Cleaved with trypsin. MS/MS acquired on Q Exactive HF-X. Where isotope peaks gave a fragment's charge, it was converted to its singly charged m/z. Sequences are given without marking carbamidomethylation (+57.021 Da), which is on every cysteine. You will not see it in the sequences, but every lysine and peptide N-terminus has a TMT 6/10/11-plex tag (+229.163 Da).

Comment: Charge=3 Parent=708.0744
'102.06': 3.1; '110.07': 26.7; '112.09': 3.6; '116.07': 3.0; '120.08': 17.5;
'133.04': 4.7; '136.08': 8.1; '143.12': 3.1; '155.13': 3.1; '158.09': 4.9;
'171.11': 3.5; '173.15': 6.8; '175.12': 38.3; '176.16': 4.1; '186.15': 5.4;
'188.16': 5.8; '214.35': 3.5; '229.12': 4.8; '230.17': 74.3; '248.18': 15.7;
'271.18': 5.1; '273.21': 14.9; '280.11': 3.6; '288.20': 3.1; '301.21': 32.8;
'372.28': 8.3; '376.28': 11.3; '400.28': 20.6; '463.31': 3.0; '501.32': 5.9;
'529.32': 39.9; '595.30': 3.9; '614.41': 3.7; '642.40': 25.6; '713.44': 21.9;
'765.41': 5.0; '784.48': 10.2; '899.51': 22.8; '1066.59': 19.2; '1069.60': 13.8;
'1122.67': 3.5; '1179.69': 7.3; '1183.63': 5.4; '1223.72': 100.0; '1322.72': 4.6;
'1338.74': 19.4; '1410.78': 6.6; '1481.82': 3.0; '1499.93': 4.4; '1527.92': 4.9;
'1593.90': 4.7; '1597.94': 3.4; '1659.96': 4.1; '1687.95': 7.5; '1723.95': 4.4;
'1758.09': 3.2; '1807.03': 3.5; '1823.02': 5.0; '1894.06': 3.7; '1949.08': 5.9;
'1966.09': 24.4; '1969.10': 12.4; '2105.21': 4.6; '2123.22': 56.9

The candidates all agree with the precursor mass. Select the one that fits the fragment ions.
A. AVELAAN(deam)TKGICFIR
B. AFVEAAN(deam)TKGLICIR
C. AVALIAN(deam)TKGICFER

A, which is AVELAAN(deam)TKGICFIR. Matches (b and y ions) = 17 for A, 3 for B and 3 for C.

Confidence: high
Matched peaks: 102.06 E immonium, 112.09 R-17 immonium, 120.08 F immonium, 133.04 C(cam) immonium, 143.12 GI-28 internal, 158.09 y1-17, 171.11 GI internal, 175.12 y1, 229.12 VE internal, 230.17 whole tag, 271.18 y2-17, 273.21 a1, 288.20 y2, 301.21 b1, 372.28 a2, 400.28 b2, 501.32 a3, 529.32 b3, 595.30 y4, 614.41 a4, 642.40 b4, 713.44 b5, 765.41 y6, 784.48 b6, 899.51 b7, 1122.67 y7, 1223.72 y8, 1338.74 y9, 1499.93 a11, 1527.92 b11, 1593.90 y12, 1659.96 a12, 1687.95 b12